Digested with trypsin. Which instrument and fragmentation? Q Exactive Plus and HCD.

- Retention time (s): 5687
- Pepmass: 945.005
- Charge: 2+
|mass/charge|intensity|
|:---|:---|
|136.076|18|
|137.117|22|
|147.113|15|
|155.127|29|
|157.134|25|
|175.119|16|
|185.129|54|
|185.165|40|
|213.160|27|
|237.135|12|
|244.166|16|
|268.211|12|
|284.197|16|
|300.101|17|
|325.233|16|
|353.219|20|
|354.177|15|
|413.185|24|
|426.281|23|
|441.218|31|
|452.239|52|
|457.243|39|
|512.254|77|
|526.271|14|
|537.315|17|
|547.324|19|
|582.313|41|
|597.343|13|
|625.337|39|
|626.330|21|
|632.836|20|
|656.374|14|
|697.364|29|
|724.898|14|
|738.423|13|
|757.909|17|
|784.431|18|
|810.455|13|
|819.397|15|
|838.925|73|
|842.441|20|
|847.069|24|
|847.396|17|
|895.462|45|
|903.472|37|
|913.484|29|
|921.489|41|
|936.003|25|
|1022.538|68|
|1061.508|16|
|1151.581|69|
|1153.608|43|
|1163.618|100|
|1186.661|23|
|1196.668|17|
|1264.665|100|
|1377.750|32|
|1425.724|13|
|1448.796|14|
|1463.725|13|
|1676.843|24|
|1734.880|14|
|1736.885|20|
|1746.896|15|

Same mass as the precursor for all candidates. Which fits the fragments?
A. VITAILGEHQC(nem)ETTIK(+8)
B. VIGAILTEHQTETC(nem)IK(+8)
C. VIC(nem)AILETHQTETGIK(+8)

C, VIC(nem)AILETHQTETGIK(+8). Per candidate, the matched b and y ions number 7 for A, 8 for B and 24 for C.

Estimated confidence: confident
Ions assigned: y_1-H2O (137.117), y_1 (155.127), int. AI-CO (157.134), int. AI (185.129), a_2 (185.165), b_2 (213.160), y_2 (268.211), int. C(nem)A (300.101), y_3 (325.233), int. IC(nem)A (413.185), y_4 (426.281), b_3 (441.218), y_8-H2O^2 (452.239), b_4 (512.254), int. IC(nem)AI (526.271), y_5-H2O (537.315), a_5 (597.343), b_5 (625.337), y_11^2 (632.836), y_6 (656.374), y_13^2 (724.898), b_6 (738.423), y_7 (784.431), y_14^2 (838.925), y_15^2 (895.462), y_8-H2O (903.472), y_8 (921.489), p-H2O^2 (936.003), y_9 (1022.538), y_10 (1151.581), y_11 (1264.665), y_12 (1377.750), y_13 (1448.796), b_12 (1463.725), y_14 (1676.843), b_15 (1734.880)